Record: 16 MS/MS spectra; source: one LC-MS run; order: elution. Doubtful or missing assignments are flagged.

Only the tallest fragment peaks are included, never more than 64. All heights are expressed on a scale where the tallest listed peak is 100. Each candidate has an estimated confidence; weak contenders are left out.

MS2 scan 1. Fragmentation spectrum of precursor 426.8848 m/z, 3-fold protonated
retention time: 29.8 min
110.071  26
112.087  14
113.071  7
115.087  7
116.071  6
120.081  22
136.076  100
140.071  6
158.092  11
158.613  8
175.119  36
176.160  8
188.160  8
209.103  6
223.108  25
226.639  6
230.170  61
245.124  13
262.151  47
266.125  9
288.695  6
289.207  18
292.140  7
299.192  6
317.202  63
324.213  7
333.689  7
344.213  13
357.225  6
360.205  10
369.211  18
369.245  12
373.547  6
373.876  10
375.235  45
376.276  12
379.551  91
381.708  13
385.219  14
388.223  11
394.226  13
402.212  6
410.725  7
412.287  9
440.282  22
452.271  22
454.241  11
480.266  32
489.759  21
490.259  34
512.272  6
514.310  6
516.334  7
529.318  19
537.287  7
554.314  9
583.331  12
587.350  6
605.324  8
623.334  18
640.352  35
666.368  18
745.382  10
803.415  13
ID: [TMT6plex]-SYTS[Phospho]RISR, 65%; alternatively [TMT6plex]-SYT[Phospho]SRISR, 30%
Assigned peaks for the leading candidate: 112.09 [immonium R-NH3] | 136.08 [immonium Y] | 158.09 [y1-NH3] | 175.12 [y1] | 230.17 [intact tag] | 245.12 [y2-NH3] | 262.15 [y2] | 289.21 [a1] | 317.20 [b1] | 357.23 [y3-H2O] | 375.24 [y3] | 394.23 [parent-H3PO4 3+] | 452.27 [a2] | 480.27 [b2] | 514.31 [y4-NH3]

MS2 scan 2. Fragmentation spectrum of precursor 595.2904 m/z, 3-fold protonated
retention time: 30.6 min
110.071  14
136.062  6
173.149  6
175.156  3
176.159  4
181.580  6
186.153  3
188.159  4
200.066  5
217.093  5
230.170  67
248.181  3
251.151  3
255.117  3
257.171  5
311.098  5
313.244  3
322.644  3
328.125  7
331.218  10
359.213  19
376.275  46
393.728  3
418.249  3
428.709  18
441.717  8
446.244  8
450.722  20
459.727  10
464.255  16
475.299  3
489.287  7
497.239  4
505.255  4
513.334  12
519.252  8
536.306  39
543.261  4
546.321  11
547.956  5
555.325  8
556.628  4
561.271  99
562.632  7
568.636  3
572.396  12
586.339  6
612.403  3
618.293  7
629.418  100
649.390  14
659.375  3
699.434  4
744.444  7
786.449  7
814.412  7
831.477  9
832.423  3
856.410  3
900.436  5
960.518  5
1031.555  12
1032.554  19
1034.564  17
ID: [TMT6plex]-RDNTS[Phospho]DHIC[Carbamidomethyl]K[TMT6plex], 65%; alternatively [TMT6plex]-RDNT[Phospho]SDHIC[Carbamidomethyl]K[TMT6plex], 35%
Assigned peaks for the leading candidate: 110.07 [immonium H] | 230.17 [intact tag] | 251.15 [b2 2+] | 376.28 [y1] | 393.73 [y4 2+] | 450.72 [b6-H3PO4 2+] | 519.25 [b7-H3PO4 2+] | 536.31 [y2] | 562.63 [parent-H3PO4 3+] | 649.39 [y3] | 786.45 [y4] | 900.44 [b6-H3PO4]

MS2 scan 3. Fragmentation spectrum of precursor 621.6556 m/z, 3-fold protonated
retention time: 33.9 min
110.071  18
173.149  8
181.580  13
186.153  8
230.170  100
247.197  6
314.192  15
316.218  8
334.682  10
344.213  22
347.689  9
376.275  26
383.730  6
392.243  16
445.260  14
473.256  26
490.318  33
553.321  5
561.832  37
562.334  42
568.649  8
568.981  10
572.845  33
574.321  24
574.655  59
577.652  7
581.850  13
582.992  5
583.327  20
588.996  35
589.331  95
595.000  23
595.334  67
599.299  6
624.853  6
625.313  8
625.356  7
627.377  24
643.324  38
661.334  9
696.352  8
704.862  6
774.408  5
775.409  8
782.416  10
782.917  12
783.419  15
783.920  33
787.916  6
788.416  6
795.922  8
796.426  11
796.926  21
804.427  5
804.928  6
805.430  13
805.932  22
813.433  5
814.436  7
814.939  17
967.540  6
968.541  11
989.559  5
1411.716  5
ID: [TMT6plex]-NETS[Phospho]PLERHNK[TMT6plex], 95%
Assigned peaks: 110.07 [immonium H] | 230.17 [intact tag] | 314.19 [y3 2+] | 316.22 [a1] | 344.21 [b1] | 376.28 [y1] | 383.73 [y4-NH3 2+] | 392.24 [y4 2+] | 445.26 [a2] | 473.26 [b2] | 490.32 [y2] | 553.32 [y7-NH3 2+] | 561.83 [y7 2+] | 562.33 [y7 2+ 13C] | 589.00 [parent-H3PO4 3+] | 627.38 [y3] | 643.32 [b4-H3PO4]

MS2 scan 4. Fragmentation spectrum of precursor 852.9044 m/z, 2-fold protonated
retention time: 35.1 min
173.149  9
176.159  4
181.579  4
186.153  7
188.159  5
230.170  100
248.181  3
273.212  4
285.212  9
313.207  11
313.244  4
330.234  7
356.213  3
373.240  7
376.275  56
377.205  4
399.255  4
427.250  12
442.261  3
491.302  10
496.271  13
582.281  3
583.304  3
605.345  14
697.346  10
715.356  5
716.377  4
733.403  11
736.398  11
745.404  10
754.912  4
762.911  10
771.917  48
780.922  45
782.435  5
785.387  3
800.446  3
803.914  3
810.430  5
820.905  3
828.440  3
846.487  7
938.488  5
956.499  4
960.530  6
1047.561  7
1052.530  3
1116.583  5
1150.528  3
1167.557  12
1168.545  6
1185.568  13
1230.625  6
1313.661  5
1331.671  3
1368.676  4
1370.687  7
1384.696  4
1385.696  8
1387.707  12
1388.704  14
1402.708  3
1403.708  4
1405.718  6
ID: [TMT6plex]-M[Oxidation]NS[Phospho]SNLQNDK[TMT6plex], 90%; alternatively [TMT6plex]-M[Oxidation]NSS[Phospho]NLQNDK[TMT6plex], 5%
Assigned peaks for the leading candidate: 230.17 [intact tag] | 376.28 [y1] | 377.21 [b1] | 427.25 [b2-CH4SO] | 491.30 [y2] | 605.35 [y3] | 716.38 [y4-NH3] | 733.40 [y4] | 803.91 [parent-H3PO4 2+] | 820.91 [parent-CH4SO 2+] | 846.49 [y5] | 960.53 [y6] | 1047.56 [y7] | 1116.58 [y8-H3PO4] | 1230.63 [y9-H3PO4]

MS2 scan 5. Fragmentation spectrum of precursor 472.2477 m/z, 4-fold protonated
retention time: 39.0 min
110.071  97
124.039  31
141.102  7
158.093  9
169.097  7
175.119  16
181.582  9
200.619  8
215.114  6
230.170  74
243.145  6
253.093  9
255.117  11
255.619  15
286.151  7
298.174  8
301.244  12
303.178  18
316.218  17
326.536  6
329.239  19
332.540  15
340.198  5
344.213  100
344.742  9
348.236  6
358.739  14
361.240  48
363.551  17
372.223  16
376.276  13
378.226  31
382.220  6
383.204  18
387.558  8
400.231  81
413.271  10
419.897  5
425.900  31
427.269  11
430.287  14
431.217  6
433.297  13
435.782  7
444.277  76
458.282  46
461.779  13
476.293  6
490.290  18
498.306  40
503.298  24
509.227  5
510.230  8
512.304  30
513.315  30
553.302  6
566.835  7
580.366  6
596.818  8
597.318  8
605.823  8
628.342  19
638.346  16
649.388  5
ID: [TMT6plex]-K[TMT6plex]EHS[Phospho]THDLPAGR, 90%; alternatively [TMT6plex]-K[TMT6plex]EHST[Phospho]HDLPAGR, 5%
Assigned peaks for the leading candidate: 110.07 [immonium H] | 158.09 [y1-NH3] | 175.12 [y1] | 200.62 [y4 2+] | 215.11 [y2-NH3] | 230.17 [intact tag] | 286.15 [y3-NH3] | 303.18 [y3] | 358.74 [b2 2+] | 382.22 [y4-H2O] | 383.20 [y7 2+] | 400.23 [y4] | 427.27 [b3 2+] | 461.78 [b4-H3PO4 2+] | 512.30 [b5-H3PO4 2+] | 513.32 [y5] | 628.34 [y6] | 638.35 [b7-H3PO4 2+]

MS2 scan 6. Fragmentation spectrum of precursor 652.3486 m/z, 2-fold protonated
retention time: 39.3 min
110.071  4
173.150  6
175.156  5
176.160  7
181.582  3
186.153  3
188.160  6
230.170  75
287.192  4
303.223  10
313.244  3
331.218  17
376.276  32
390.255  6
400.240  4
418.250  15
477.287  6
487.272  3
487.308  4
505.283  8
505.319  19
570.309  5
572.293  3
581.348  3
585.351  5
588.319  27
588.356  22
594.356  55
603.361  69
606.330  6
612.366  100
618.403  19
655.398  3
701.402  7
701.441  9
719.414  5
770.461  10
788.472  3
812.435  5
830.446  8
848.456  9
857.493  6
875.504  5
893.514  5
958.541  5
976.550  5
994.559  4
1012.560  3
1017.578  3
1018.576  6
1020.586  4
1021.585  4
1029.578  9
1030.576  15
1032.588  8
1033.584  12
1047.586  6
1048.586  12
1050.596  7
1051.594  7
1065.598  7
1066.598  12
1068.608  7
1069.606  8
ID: [TMT6plex]-TSST[Phospho]IEK[TMT6plex], 99%
Assigned peaks: 230.17 [intact tag] | 303.22 [a1] | 331.22 [b1] | 376.28 [y1] | 390.26 [a2] | 400.24 [b2-H2O] | 418.25 [b2] | 477.29 [a3] | 487.27 [b3-H2O] | 487.31 [y2-H2O] | 505.28 [b3] | 505.32 [y2] | 588.32 [b4-H3PO4] | 603.36 [parent-H3PO4 2+] | 618.40 [y3] | 701.40 [b5-H3PO4] | 701.44 [y4-H3PO4] | 788.47 [y5-H3PO4] | 830.45 [b6-H3PO4] | 875.50 [y6-H3PO4]

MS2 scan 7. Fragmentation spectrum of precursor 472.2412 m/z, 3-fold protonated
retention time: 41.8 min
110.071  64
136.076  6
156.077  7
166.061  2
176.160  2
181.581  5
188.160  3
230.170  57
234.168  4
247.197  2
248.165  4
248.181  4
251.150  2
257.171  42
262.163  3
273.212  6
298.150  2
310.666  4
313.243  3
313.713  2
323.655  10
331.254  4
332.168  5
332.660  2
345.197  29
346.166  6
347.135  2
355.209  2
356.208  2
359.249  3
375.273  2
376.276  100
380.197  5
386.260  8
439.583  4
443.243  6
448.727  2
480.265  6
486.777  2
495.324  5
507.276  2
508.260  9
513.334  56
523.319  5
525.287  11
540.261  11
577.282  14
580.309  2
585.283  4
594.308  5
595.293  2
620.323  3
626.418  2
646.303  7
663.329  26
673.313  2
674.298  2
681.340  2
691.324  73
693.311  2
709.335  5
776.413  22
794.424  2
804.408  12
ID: [TMT6plex]-DYS[Phospho]NIHK[TMT6plex], 99%
Assigned peaks: 110.07 [immonium H] | 136.08 [immonium Y] | 230.17 [intact tag] | 251.15 [int(IH)] | 257.17 [y2 2+] | 313.71 [y3 2+] | 345.20 [b1] | 359.25 [y1-NH3] | 376.28 [y1] | 439.58 [parent-H3PO4 3+] | 480.27 [a2] | 486.78 [y6-H3PO4 2+] | 495.32 [y2-H2O] | 508.26 [b2] | 513.33 [y2] | 577.28 [b3-H3PO4] | 626.42 [y3] | 691.32 [b4-H3PO4] | 804.41 [b5-H3PO4]

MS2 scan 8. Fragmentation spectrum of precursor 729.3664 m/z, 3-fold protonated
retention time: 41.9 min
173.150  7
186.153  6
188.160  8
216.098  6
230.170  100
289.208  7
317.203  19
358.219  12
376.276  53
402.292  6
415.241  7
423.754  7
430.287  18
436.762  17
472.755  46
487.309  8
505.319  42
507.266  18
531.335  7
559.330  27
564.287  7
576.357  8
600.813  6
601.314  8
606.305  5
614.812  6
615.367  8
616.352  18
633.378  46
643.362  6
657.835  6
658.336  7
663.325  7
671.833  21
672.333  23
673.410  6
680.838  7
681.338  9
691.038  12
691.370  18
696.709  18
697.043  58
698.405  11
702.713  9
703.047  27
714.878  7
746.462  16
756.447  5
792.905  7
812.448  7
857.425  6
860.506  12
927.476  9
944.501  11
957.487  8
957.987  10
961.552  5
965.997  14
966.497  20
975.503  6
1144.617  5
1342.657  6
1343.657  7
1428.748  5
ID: [TMT6plex]-SLERNDS[Phospho]NTNIQEK[TMT6plex], 99%
Assigned peaks: 216.10 [int(NT)] | 230.17 [intact tag] | 289.21 [a1] | 317.20 [b1] | 358.22 [b4 2+] | 376.28 [y1] | 402.29 [a2] | 415.24 [b5 2+] | 430.29 [b2] | 472.76 [b6 2+] | 487.31 [y2-H2O] | 505.32 [y2] | 507.27 [b7-H3PO4 2+] | 531.34 [a3] | 559.33 [b3] | 564.29 [b8-H3PO4 2+] | 614.81 [b9-H3PO4 2+] | 615.37 [y3-H2O] | 616.35 [y3-NH3] | 633.38 [y3] | 671.83 [b10-H3PO4 2+] | 672.33 [b10-H3PO4 2+ 13C] | 696.71 [parent-H3PO4 3+] | 698.41 [b4-NH3] | 746.46 [y4] | 812.45 [b5-NH3] | 860.51 [y5] | 927.48 [b6-NH3] | 944.50 [b6] | 961.55 [y6] | 1144.62 [y8-H3PO4] | 1342.66 [b10-H3PO4] | 1343.66 [b10-H3PO4 13C]

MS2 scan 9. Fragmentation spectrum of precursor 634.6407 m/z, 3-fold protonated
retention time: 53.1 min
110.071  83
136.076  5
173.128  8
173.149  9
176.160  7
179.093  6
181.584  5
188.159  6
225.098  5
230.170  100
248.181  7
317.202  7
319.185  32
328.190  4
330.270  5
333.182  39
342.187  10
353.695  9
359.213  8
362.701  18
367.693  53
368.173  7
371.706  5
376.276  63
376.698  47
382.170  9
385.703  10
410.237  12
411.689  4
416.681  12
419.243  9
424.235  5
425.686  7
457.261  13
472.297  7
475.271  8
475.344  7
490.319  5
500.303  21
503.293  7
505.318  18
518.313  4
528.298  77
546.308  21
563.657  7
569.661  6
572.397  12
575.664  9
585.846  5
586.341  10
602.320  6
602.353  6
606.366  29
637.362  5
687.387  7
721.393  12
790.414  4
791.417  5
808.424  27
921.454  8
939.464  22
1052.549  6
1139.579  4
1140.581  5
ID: [TMT6plex]-SASAHS[Phospho]IMSDTEK[TMT6plex], 75%; alternatively [TMT6plex]-SAS[Phospho]AHSIMSDTEK[TMT6plex], 20%
Assigned peaks for the leading candidate: 110.07 [immonium H] | 230.17 [intact tag] | 317.20 [b1] | 333.18 [b5-H2O 2+] | 342.19 [b5 2+] | 376.28 [y1] | 376.70 [b6-H3PO4 2+] | 416.68 [b6-H2O 2+] | 425.69 [b6 2+] | 457.26 [b3-H2O] | 475.27 [b3] | 505.32 [y2] | 518.31 [a4] | 528.30 [b4-H2O] | 546.31 [b4] | 606.37 [y3] | 721.39 [y4] | 790.41 [y5-H2O] | 808.42 [y5] | 921.45 [y6-H2O] | 939.46 [y6] | 1052.55 [y7]

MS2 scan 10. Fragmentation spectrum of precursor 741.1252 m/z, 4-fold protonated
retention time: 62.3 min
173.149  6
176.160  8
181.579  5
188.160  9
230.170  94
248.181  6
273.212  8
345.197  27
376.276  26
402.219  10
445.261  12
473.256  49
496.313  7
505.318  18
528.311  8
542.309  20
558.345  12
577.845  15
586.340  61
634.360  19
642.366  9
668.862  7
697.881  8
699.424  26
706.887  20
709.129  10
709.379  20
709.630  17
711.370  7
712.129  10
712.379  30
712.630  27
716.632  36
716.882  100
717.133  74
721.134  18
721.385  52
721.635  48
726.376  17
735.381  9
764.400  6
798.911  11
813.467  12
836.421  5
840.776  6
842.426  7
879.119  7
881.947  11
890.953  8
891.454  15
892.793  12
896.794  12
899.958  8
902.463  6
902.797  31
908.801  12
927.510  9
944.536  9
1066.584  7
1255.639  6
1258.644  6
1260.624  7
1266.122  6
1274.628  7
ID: [TMT6plex]-DGAIINNRPSS[Phospho]DEEYK[TMT6plex]EEK[TMT6plex], 90%; alternatively [TMT6plex]-DGAIINNRPS[Phospho]SDEEYK[TMT6plex]EEK[TMT6plex], 10%
Assigned peaks for the leading candidate: 230.17 [intact tag] | 345.20 [b1] | 376.28 [y1] | 402.22 [b2] | 445.26 [a3] | 473.26 [b3] | 496.31 [y4 2+] | 505.32 [y2] | 542.31 [b8 2+] | 558.35 [a4] | 577.85 [y5 2+] | 586.34 [b4] | 634.36 [y3] | 642.37 [y6 2+] | 668.86 [b11-H3PO4 2+] | 697.88 [y7-H2O 2+] | 699.42 [b5] | 706.89 [y7 2+] | 716.63 [parent-H3PO4 4+] | 716.88 [parent-H3PO4 4+ 13C] | 717.13 [parent-H3PO4 4+ 13C2] | 726.38 [b12-H3PO4 2+] | 764.40 [y8 2+] | 798.91 [y9-H3PO4 2+] | 813.47 [b6] | 842.43 [y10-H3PO4 2+] | 890.95 [y11-H3PO4 2+] | 891.45 [y11-H3PO4 2+ 13C] | 927.51 [b7] | 1066.58 [b8-NH3]

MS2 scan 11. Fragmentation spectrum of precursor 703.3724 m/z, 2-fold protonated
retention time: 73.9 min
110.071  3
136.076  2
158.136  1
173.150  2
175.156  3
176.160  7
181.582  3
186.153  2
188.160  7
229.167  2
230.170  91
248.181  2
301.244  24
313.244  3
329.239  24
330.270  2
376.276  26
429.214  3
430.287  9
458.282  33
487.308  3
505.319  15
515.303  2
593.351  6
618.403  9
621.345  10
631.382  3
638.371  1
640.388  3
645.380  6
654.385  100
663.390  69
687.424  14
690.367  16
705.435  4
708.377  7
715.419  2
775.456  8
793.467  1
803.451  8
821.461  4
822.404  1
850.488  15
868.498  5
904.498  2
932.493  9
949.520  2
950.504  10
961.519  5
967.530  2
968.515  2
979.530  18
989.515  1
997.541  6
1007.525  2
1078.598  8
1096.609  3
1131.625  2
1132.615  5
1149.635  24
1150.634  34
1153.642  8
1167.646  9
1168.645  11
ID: [TMT6plex]-VEYS[Phospho]IEK[TMT6plex], 99%
Assigned peaks: 136.08 [immonium Y] | 230.17 [intact tag] | 301.24 [a1] | 329.24 [b1] | 376.28 [y1] | 430.29 [a2] | 458.28 [b2] | 487.31 [y2-H2O] | 505.32 [y2] | 593.35 [a3] | 618.40 [y3] | 621.35 [b3] | 654.39 [parent-H3PO4 2+] | 687.42 [y4-H3PO4] | 690.37 [b4-H3PO4] | 803.45 [b5-H3PO4] | 850.49 [y5-H3PO4] | 932.49 [b6-H3PO4] | 979.53 [y6-H3PO4]

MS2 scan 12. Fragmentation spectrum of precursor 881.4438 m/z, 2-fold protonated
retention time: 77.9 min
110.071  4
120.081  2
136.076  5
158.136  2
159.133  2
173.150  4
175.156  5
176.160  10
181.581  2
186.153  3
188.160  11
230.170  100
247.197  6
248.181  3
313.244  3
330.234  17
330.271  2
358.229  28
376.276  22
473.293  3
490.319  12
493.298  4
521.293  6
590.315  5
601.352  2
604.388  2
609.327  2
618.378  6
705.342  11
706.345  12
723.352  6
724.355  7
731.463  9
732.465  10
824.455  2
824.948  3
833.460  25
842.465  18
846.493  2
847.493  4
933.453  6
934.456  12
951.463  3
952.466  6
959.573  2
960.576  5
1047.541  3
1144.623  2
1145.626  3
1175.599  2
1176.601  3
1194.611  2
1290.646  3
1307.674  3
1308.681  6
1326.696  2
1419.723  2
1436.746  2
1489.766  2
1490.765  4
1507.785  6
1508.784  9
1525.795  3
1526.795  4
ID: [TMT6plex]-QYS[Phospho]DIDLQNK[TMT6plex], 99%
Assigned peaks: 136.08 [immonium Y] | 230.17 [intact tag] | 330.23 [a1] | 358.23 [b1] | 376.28 [y1] | 473.29 [y2-NH3] | 490.32 [y2] | 493.30 [a2] | 521.29 [b2] | 590.32 [b3-H3PO4] | 601.35 [y3-NH3] | 618.38 [y3] | 705.34 [b4-H3PO4] | 731.46 [y4] | 846.49 [y5] | 933.45 [b6-H3PO4] | 959.57 [y6]

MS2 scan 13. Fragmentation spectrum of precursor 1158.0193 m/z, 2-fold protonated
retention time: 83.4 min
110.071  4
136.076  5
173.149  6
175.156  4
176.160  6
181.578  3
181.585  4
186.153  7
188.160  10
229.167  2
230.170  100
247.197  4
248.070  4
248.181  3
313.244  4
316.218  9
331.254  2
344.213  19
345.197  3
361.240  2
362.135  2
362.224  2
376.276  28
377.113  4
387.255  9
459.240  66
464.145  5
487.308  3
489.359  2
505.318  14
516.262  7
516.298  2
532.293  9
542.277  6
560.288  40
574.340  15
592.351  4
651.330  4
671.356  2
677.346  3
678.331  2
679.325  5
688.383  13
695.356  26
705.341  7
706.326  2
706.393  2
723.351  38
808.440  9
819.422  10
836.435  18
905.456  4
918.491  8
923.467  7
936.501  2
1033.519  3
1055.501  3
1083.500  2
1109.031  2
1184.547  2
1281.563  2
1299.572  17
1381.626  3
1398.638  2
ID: [TMT6plex]-NDTYISC[Carbamidomethyl]TDVMNS[Phospho]EK[TMT6plex], 99%
Assigned peaks: 136.08 [immonium Y] | 230.17 [intact tag] | 248.07 [int(SC[Carbamidomethyl])] | 316.22 [a1] | 344.21 [b1] | 376.28 [y1] | 377.11 [int(C[Carbamidomethyl]TD)] | 459.24 [b2] | 464.15 [int(SC[Carbamidomethyl]TD)] | 487.31 [y2-H2O] | 505.32 [y2] | 532.29 [a3] | 542.28 [b3-H2O] | 560.29 [b3] | 574.34 [y3-H3PO4] | 688.38 [y4-H3PO4] | 695.36 [a4] | 705.34 [b4-H2O] | 706.33 [b4-NH3] | 723.35 [b4] | 808.44 [a5] | 836.44 [b5] | 905.46 [b6-H2O] | 918.49 [y6-H3PO4] | 923.47 [b6] | 1033.52 [y7-H3PO4] | 1055.50 [a7] | 1083.50 [b7] | 1109.03 [parent-H3PO4 2+] | 1184.55 [b8] | 1281.56 [b9-H2O] | 1299.57 [b9] | 1381.63 [b10-NH3] | 1398.64 [b10]

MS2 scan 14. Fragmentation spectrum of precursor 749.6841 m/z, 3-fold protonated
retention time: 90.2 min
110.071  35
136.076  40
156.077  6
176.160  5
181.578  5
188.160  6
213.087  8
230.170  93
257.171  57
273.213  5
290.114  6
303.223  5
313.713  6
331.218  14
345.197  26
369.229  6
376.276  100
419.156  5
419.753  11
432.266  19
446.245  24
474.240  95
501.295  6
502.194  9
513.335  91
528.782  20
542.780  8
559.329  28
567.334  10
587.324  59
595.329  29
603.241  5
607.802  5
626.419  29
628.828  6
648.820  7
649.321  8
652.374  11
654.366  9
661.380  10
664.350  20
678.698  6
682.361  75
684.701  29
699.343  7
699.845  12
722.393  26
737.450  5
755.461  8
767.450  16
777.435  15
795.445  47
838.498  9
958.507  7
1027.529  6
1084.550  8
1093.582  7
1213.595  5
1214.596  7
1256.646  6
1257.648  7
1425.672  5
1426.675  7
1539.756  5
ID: [TMT6plex]-TTYSLYS[Phospho]GET[Phospho]ELHK[TMT6plex], 99%
Assigned peaks: 110.07 [immonium H] | 136.08 [immonium Y] | 230.17 [intact tag] | 257.17 [y2 2+] | 303.22 [a1] | 313.71 [y3 2+] | 331.22 [b1] | 369.23 [y4-H2O 2+] | 376.28 [y1] | 419.75 [y5-H3PO4 2+] | 432.27 [b2] | 513.34 [y2] | 567.33 [a3] | 595.33 [b3] | 626.42 [y3] | 654.37 [a4] | 664.35 [b4-H2O] | 682.36 [b4] | 737.45 [y4-H2O] | 755.46 [y4] | 767.45 [a5] | 777.44 [b5-H2O] | 795.45 [b5] | 838.50 [y5-H3PO4] | 958.51 [b6] | 1027.53 [b7-H3PO4] | 1084.55 [b8-H3PO4] | 1213.60 [b9-H3PO4] | 1214.60 [b9-H3PO4 13C]

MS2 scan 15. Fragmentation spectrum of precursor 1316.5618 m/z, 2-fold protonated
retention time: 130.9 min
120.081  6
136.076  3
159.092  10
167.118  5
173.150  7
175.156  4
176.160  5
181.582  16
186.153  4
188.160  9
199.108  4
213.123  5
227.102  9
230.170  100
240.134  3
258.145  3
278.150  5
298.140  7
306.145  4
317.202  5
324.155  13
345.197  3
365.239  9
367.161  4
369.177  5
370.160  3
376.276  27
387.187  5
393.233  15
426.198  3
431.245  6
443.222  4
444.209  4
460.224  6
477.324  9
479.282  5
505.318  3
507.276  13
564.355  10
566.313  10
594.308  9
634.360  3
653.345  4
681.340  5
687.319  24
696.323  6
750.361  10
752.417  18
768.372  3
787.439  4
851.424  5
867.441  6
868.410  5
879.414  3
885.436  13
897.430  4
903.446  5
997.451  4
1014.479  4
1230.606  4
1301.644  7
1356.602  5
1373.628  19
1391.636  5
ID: [TMT6plex]-YNSSS[Phospho]FIS[Phospho]NFNDDGMSTK[TMT6plex], 95%
Assigned peaks: 120.08 [immonium F] | 136.08 [immonium Y] | 230.17 [intact tag] | 365.24 [a1] | 376.28 [y1] | 393.23 [b1] | 477.32 [y2] | 479.28 [a2] | 507.28 [b2] | 564.36 [y3] | 566.31 [a3] | 594.31 [b3] | 653.35 [a4] | 681.34 [b4] | 750.36 [b5-H3PO4] | 752.42 [y5] | 867.44 [y6] | 897.43 [b6-H3PO4]

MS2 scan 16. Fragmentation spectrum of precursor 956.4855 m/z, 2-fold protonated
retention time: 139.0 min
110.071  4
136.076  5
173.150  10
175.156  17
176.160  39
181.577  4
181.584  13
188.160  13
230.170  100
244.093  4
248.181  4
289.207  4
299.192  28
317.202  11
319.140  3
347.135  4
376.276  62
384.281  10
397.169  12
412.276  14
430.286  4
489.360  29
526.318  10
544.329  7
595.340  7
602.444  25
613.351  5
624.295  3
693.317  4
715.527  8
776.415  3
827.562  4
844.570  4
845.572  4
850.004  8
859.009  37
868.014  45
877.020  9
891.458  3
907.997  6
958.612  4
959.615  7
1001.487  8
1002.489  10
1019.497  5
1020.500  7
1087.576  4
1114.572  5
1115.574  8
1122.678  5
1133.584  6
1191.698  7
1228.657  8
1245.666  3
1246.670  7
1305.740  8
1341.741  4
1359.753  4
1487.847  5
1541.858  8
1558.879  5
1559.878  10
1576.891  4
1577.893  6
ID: [TMT6plex]-S[Phospho]INSY[Phospho]NEILIK[TMT6plex], 80%; alternatively [TMT6plex]-S[Phospho]INS[Phospho]YNEILIK[TMT6plex], 10%; alternatively [TMT6plex]-SINS[Phospho]Y[Phospho]NEILIK[TMT6plex], 10%
Assigned peaks for the leading candidate: 136.08 [immonium Y] | 230.17 [intact tag] | 376.28 [y1] | 397.17 [b1] | 412.28 [b2-H3PO4] | 489.36 [y2] | 526.32 [b3-H3PO4] | 602.44 [y3] | 613.35 [b4-H3PO4] | 624.30 [b3] | 693.32 [b4-H2O] | 715.53 [y4] | 844.57 [y5] | 958.61 [y6]

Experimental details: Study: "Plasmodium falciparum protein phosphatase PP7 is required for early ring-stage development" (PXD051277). Species sampled: Plasmodium falciparum 3D7. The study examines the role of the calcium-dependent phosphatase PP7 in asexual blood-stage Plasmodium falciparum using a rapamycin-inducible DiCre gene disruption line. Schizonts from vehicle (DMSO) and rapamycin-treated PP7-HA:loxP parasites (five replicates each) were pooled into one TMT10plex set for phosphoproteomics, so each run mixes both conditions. Experimental condition: strain: 3D7 DiCre PP7-HA:loxP; material: schizonts (saponin-lysed parasite pellet); medium: RPMI 1640 with Albumax II in human erythrocytes; extract: SMOAC phosphopeptide enrichment, basic reversed-phase fractionation; tmt channels: vehicle (DMSO) vs rapamycin-induced PP7 disruption, 5 each; fraction: fraction 4. The peptides come from proteins digested with trypsin. MS instrument: Orbitrap Eclipse | fragmentation: HCD.